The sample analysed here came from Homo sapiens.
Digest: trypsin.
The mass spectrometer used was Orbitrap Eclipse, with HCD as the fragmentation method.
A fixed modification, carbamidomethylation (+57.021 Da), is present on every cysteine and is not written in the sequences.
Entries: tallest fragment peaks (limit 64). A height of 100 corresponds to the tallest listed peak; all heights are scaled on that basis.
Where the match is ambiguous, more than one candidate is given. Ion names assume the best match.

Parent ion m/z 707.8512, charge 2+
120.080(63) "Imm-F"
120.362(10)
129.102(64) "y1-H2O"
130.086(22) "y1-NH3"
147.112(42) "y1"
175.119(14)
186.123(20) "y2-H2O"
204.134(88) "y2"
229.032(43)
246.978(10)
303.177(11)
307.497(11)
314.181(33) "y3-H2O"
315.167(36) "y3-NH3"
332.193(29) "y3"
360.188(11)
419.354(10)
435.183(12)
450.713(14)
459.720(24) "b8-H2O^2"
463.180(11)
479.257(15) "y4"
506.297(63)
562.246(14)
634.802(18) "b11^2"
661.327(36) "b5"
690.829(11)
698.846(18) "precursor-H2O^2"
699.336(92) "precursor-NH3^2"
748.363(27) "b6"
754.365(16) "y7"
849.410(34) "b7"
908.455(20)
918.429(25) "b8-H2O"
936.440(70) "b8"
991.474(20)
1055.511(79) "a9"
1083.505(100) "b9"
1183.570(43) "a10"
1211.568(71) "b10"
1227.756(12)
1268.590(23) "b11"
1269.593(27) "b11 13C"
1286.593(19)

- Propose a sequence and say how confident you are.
  #1 REVFESTSFQGK - 0.99

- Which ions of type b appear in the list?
  b5, b6, b7, b8, b9, b10 and b11.

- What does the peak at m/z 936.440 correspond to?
  The signal at m/z 936.440 corresponds to b8, namely the first 8 residues (REVFESTS), charge 1+.